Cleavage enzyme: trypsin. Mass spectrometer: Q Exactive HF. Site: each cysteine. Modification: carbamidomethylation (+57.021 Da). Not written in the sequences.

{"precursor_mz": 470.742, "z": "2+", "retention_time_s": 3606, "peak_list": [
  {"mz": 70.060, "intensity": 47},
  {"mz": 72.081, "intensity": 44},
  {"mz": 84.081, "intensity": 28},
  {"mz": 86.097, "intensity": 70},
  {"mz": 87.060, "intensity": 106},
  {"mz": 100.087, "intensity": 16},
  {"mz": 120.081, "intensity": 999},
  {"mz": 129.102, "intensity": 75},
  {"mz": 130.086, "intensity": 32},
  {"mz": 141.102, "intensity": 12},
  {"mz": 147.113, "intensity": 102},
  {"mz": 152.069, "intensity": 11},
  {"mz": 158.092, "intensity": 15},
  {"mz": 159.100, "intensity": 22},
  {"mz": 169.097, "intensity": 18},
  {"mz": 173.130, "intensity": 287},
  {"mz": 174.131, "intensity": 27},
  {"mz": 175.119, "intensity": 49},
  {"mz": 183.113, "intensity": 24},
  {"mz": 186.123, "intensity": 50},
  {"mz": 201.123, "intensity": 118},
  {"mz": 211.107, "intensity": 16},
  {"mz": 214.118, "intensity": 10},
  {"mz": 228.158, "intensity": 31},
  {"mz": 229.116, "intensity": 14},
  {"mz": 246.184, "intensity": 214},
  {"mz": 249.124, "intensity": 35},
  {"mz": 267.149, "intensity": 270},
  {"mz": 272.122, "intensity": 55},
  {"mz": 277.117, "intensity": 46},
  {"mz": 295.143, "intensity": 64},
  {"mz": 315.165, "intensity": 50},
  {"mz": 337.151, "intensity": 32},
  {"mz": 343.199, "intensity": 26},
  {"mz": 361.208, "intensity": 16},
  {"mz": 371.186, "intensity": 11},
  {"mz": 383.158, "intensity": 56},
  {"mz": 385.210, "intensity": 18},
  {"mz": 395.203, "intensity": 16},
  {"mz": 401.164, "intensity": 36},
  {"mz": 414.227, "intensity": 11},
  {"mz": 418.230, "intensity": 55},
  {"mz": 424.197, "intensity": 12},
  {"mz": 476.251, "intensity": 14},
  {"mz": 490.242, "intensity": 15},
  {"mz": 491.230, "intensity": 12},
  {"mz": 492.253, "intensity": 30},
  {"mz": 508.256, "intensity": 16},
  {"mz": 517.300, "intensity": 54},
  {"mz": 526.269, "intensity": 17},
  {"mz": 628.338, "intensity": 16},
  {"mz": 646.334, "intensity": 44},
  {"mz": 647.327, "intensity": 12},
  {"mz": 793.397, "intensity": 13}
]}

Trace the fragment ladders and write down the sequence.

The precursor appears at m/z 470.742 with charge 2+; its neutral mass is 939.469 Da.

y-ion series, C-terminus onward, starting at 19.018 (water plus a proton):
y1 147.113: +128.095 = K
y2 246.184: +99.071 = V
y3 361.208: +115.024 = D
y4 418.230: +57.022 = G
y5 517.300: +99.070 = V
y6 646.334: +129.034 = E
y7 793.397: +147.063 = F
Subtracting the last y ion from MH+: 147.08 = F

The matching peptide is FFEVGDVK; 939.470 Da is its calculated mass.

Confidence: very high
Explained peaks:
147.113	y1
246.184	y2
361.208	y3
418.230	y4
517.300	y5
646.334	y6
793.397	y7
295.143	b2
129.102	y1-H2O
130.086	y1-NH3
343.199	y3-H2O
628.338	y6-H2O
315.165	y6-NH3 2+
267.149	a2
249.124	int(FE-CO)
272.122	int(VGD)
277.117	int(FE)
401.164	int(EVGD)
72.081	imm V
84.081	imm K-NH3
120.081	imm F